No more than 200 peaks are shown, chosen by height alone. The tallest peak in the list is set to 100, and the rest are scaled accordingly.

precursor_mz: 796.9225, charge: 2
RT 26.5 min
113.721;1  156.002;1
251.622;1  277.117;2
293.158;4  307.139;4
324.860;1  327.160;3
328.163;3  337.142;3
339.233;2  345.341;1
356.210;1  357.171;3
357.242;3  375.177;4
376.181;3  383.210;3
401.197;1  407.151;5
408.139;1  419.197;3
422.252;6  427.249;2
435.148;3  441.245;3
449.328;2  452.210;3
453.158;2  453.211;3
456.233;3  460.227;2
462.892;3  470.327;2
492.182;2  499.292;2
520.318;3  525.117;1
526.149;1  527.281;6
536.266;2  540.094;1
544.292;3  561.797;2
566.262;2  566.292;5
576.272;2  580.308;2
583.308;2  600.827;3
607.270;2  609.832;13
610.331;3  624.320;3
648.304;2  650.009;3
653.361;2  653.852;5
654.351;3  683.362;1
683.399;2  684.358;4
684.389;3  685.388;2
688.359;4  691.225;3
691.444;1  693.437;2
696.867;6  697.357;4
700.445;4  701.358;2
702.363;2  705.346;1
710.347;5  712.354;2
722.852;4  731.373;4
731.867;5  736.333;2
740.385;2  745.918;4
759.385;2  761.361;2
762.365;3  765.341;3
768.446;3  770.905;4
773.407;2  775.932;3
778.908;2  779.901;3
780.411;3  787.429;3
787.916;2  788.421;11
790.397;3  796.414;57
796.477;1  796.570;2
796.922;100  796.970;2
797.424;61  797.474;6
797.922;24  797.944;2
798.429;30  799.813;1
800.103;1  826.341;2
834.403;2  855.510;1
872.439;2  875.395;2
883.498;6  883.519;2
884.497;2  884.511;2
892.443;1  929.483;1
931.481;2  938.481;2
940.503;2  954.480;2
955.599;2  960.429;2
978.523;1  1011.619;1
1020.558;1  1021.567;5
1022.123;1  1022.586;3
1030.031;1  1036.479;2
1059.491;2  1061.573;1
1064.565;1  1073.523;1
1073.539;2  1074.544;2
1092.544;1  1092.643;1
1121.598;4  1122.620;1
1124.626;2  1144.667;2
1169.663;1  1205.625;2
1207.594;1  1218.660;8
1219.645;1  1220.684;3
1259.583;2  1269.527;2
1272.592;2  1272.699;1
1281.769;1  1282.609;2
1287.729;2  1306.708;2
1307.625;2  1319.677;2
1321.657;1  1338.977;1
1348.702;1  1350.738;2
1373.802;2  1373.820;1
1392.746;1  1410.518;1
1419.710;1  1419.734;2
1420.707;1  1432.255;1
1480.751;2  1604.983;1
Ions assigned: 357.171 is b4-H2O; 520.318 is y4; 600.827 is y10-H2O^2; 609.832 is y10^2; 610.331 is y10^2 M+1; 653.361 is y11^2; 683.399 is y5; 688.359 is y12-NH3^2; 696.867 is y12^2; 710.347 is b7; 731.373 is y13-H2O^2; 731.867 is y13-NH3^2; 740.385 is y13^2; 787.916 is precursor-H2O^2; 788.421 is precursor-NH3^2; 796.922 is precursor^2; 797.424 is precursor^2 M+1; 797.922 is precursor^2 M+2; 798.429 is precursor^2 M+3; 883.498 is y7; 884.497 is y7 M+1; 892.443 is b9-H2O; 1020.558 is y8; 1073.539 is b10; 1074.544 is b10 M+1; 1121.598 is y9; 1218.660 is y10; 1319.677 is b12; 1392.746 is y12
Likeliest peptide: ISSSPTHSLYVFVR
Certainty: 99%
Next best: none
Mods: none
Chemical formula: C73H113N19O21
Calculated mass: 1591.8358 Da
Bonds covered: 10 of 13
Protein match: Dedicator of cytokinesis protein 2 (Dock2, Q8C3J5)
Taxon: Mus musculus
Order not fixed by the main ion series: S8-L9, V11-F12, V13-R14

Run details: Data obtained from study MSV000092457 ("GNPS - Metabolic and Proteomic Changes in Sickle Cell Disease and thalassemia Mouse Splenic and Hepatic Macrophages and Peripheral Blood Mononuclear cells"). Origin (species): Mus musculus. The sample: material: spleen macrophages; health: beta-thalassemia; genotype: Hbbth3/+ (heterozygous beta1/beta2 globin deletion). Protein cleavage by trypsin. Note that the instrument was timsTOF Pro 2.